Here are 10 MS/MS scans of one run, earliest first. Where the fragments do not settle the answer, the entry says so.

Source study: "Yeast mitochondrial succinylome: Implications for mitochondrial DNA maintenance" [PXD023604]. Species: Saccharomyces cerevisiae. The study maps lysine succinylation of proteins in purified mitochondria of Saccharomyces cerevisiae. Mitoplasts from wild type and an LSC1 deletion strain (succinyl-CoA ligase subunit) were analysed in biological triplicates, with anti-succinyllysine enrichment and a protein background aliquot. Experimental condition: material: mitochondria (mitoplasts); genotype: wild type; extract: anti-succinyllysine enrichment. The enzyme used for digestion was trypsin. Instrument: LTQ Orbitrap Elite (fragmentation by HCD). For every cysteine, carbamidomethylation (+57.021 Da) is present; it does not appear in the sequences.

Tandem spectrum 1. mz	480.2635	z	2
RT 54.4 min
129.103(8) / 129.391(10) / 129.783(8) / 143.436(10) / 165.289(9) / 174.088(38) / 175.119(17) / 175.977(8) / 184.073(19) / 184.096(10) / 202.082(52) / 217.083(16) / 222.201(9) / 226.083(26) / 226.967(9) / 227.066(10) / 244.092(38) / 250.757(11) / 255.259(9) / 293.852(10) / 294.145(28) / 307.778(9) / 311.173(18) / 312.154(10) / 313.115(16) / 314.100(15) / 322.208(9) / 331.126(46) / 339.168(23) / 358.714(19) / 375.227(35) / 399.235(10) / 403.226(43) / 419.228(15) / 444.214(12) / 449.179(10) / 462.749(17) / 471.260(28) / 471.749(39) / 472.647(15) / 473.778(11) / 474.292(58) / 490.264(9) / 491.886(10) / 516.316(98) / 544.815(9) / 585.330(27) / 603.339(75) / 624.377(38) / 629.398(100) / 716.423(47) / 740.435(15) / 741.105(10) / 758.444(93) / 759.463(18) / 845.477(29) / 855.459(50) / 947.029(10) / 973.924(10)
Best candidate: NSEIIK(+100.02)R
Conf.: 90%
Not ruled out: nothing close
Modifications: succinylation on K6 | Formula: C40H70N12O15 | Matched intensity: 46% | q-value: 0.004
Peak labels: 174.088 (a2) | 175.119 (y1) | 184.073 (b2-18) | 202.082 (b2) | 217.083 (int SE) | 313.115 (b3-18) | 314.100 (b3-17) | 331.126 (b3) | 403.226 (y2) | 444.214 (b4) | 471.260 (p-18(2+)) | 471.749 (p-17(2+)) | 516.316 (y3) | 629.398 (y4) | 740.435 (y5-18) | 758.444 (y5) | 845.477 (y6)

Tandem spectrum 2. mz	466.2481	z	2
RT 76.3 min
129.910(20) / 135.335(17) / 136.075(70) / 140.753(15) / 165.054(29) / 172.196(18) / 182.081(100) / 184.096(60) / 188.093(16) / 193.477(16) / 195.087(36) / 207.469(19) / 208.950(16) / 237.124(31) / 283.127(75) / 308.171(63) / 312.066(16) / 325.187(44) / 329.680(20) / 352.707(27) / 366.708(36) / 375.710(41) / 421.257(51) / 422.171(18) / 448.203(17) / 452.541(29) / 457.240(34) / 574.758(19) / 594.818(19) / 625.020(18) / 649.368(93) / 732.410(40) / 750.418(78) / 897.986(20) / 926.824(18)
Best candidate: GHIIK(+100.02)TY
Conf.: 90%
Not ruled out: nothing close
Modifications: succinylation on K5 | Formula: C43H66N10O13 | Matched intensity: 61% | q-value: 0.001
Peak labels: 136.075 (Imm-Y) | 182.081 (y1) | 195.087 (b2) | 283.127 (y2) | 308.171 (b3) | 325.187 (b5(2+)) | 366.708 (b6-18(2+)) | 375.710 (b6(2+)) | 421.257 (b4) | 457.240 (p-18(2+)) | 649.368 (b5) | 732.410 (b6-18) | 750.418 (b6)

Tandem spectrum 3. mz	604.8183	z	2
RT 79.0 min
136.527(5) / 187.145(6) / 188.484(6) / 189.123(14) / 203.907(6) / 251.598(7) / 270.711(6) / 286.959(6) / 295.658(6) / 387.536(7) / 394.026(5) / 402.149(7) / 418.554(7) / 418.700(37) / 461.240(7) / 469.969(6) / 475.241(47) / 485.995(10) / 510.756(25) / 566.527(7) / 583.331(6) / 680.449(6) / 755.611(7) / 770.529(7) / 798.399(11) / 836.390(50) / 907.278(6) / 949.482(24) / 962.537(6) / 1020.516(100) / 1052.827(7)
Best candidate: AHEK(+100.02)AQALAVA
Conf.: 40%
Not ruled out: nothing close
Peak labels: 189.123 (y2) | 418.700 (b7(2+)) | 475.241 (b8(2+)) | 510.756 (b9(2+)) | 836.390 (b7) | 949.482 (b8) | 1020.516 (b9)

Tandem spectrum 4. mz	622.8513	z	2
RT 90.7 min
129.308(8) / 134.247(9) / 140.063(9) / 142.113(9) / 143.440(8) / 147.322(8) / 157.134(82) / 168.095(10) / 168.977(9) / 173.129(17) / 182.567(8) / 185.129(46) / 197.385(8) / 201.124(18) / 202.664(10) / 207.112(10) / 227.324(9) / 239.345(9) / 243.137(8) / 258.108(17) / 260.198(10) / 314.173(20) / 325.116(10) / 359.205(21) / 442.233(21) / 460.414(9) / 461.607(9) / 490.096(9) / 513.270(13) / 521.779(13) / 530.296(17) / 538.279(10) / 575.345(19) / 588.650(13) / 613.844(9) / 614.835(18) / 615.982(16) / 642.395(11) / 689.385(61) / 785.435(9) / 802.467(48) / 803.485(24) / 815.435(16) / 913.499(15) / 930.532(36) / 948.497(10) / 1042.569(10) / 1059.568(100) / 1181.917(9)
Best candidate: AIEQLNSK(+100.02)LK as its M+1 isotope
Conf.: 75%
Not ruled out: AIEQLNSKLK(+100.02) as its M+1 isotope - 15%
The fragments leave the site open.
Peak labels (first sequence): 157.134 (a2) | 185.129 (b2) | 243.137 (int IE) | 258.108 (int EQ) | 260.198 (y2) | 314.173 (b3) | 442.233 (b4) | 521.779 (y8-17(2+)) | 530.296 (y8(2+)) | 575.345 (y4) | 613.844 (p-17(2+)) | 689.385 (y5) | 785.435 (y6-17) | 802.467 (y6) | 913.499 (y7-17) | 930.532 (y7) | 1059.568 (y8)

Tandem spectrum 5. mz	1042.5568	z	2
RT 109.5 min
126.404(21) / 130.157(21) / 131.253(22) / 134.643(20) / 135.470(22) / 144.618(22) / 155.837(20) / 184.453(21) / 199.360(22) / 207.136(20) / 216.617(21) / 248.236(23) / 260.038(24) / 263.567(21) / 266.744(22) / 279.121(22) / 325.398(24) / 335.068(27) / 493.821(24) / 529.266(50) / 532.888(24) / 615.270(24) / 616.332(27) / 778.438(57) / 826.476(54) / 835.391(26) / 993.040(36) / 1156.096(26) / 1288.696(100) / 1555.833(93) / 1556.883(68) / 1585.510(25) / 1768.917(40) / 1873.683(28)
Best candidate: ADTLQPGLPHK(+100.02)PLPSDLGK
Conf.: 40%
Not ruled out: nothing close
Peak labels: 529.266 (b5) | 616.332 (y6) | 778.438 (y14(2+)) | 826.476 (y8) | 1288.696 (y11) | 1555.833 (y14)

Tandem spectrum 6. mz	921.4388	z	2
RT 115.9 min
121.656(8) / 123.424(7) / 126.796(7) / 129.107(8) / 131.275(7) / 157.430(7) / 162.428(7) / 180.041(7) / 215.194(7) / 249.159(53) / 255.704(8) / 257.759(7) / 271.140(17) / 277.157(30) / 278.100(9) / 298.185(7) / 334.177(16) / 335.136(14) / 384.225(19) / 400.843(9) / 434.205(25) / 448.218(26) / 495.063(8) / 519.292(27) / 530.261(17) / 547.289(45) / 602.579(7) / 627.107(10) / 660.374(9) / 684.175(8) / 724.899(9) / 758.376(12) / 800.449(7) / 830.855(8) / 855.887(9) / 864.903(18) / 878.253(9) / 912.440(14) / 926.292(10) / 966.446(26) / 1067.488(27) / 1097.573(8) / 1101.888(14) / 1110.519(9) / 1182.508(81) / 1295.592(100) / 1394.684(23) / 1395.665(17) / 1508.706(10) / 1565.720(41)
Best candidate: IYGNVIDTGK(+100.02)NHFTY
Conf.: 90%
Not ruled out: nothing close
Modifications: succinylation on K10 | Formula: C84H120N20O27 | Matched intensity: 76% | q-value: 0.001
Peak labels: 249.159 (a2) | 271.140 (int GNV) | 277.157 (b2) | 334.177 (b3) | 335.136 (int YGN) | 384.225 (int GNVI) | 434.205 (int YGNV) | 448.218 (b4) | 519.292 (a5) | 530.261 (b5-17) | 547.289 (b5) | 660.374 (b6) | 758.376 (b7-17) | 855.887 (y14-18(2+)) | 864.903 (y14(2+)) | 912.440 (p-18(2+)) | 966.446 (y7) | 1067.488 (y8) | 1182.508 (y9) | 1295.592 (y10) | 1394.684 (y11) | 1395.665 (b12-17) | 1508.706 (y12) | 1565.720 (y13)

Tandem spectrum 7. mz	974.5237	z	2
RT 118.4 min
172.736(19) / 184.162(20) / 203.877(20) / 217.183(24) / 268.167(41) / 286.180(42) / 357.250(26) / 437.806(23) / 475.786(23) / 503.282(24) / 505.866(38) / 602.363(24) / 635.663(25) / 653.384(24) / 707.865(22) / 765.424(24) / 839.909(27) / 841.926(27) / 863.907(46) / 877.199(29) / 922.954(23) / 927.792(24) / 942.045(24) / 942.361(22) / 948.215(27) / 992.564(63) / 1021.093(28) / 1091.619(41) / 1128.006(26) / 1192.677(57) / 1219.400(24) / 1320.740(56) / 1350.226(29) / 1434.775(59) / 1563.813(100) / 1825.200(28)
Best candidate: ITAVENGATVLNYVEVQK
Conf.: 90%
Not ruled out: nothing close
Modifications: none | Formula: C86H142N22O29 | Matched intensity: 45% | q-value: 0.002
Peak labels: 268.167 (b3-18) | 286.180 (b3) | 503.282 (y4) | 602.363 (y5) | 765.424 (y6) | 992.564 (y8) | 1091.619 (y9) | 1192.677 (y10) | 1320.740 (y12) | 1434.775 (y13) | 1563.813 (y14)

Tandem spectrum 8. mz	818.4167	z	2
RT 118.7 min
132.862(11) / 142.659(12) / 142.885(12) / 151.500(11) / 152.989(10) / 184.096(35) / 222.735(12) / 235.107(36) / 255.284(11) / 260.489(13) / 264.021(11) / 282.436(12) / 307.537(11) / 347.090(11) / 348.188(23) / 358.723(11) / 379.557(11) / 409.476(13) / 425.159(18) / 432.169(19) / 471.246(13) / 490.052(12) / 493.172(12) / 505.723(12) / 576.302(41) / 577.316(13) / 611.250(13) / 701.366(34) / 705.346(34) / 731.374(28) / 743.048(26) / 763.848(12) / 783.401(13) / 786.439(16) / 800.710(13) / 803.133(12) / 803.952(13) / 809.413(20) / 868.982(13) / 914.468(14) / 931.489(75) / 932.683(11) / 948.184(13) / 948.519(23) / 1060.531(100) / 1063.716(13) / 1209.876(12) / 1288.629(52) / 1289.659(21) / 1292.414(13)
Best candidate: SFLK(+100.02)EISDAQEIR
Conf.: 40%
Not ruled out: nothing close
Peak labels: 235.107 (b2) | 348.188 (b3) | 471.246 (int LK(+100.02)E) | 576.302 (b4) | 701.366 (y11(2+)) | 705.346 (b5) | 731.374 (y6) | 809.413 (p-18(2+)) | 914.468 (y8-17) | 931.489 (y8) | 1060.531 (y9) | 1288.629 (y10)

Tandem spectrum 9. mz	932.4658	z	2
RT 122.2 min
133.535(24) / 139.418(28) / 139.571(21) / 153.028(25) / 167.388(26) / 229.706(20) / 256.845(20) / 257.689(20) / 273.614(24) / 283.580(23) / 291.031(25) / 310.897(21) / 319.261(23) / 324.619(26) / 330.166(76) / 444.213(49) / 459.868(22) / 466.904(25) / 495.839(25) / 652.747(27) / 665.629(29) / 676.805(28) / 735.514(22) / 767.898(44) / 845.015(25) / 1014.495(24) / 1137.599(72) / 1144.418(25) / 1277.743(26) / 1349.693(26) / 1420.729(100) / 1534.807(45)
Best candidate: TK(+100.02)NPWPNVDSHSGVLL
Conf.: 40%
Not ruled out: nothing close
Peak labels: 330.166 (b2) | 444.213 (b3) | 767.898 (y14(2+)) | 1137.599 (y11) | 1420.729 (y13) | 1534.807 (y14)

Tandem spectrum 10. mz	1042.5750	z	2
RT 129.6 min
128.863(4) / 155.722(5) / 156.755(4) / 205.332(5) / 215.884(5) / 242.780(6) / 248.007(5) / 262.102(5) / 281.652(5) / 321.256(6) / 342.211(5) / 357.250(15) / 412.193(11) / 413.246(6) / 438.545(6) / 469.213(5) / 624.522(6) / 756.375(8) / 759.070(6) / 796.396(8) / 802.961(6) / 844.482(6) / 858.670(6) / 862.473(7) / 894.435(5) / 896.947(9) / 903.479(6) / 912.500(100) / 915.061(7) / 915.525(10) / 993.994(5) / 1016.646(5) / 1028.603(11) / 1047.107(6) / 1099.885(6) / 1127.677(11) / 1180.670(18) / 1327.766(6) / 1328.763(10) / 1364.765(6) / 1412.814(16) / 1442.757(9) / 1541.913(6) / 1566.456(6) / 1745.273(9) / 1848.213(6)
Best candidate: FLPWQGK(+100.02)VLAGTTDIPLK
Conf.: 40%
Not ruled out: nothing close
Peak labels: 357.250 (y3) | 844.482 (y8) | 903.479 (y16-18(2+)) | 912.500 (y16(2+)) | 915.525 (y9) | 1028.603 (y10) | 1127.677 (y11) | 1412.814 (y13)